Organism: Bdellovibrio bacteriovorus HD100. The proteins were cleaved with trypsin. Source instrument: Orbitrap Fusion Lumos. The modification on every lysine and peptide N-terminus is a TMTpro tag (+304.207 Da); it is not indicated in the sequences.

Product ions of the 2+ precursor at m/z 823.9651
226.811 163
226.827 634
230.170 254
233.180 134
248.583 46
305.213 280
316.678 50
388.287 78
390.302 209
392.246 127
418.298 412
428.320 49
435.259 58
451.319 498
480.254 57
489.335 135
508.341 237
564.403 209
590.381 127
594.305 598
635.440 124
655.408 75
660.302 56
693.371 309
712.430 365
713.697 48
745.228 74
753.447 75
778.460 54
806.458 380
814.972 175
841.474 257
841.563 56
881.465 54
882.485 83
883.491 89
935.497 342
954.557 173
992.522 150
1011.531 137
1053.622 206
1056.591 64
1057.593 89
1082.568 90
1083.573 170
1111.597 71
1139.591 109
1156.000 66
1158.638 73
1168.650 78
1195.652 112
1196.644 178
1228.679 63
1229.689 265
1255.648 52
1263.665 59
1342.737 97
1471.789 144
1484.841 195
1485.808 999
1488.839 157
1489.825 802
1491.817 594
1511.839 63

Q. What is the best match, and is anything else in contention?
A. SSDVLEGFGK (confidence 99%)

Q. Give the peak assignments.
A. y1 = 451.319; y2 = 508.341; y3 = 655.408; y4 = 712.430; y5 = 841.474; y6 = 954.557; y7 = 1053.622; y8 = 1168.650; b1 = 392.246; b3 = 594.305; b4 = 693.371; b5 = 806.458; b6 = 935.497; b7 = 992.522; b8 = 1139.591; a5 = 778.460; a8 = 1111.597; tag ion = 305.213
Likely interfering peptide: IATYEEALK/2 at m/z 823.49, with b2 = 489.335; y2 = 564.403; b3 = 590.381; y3 = 635.440; b4 = 753.447; b5 = 882.485; b6 = 1011.531; y6 = 1056.591; b7 = 1082.568; b8 = 1195.652; y8 = 1228.679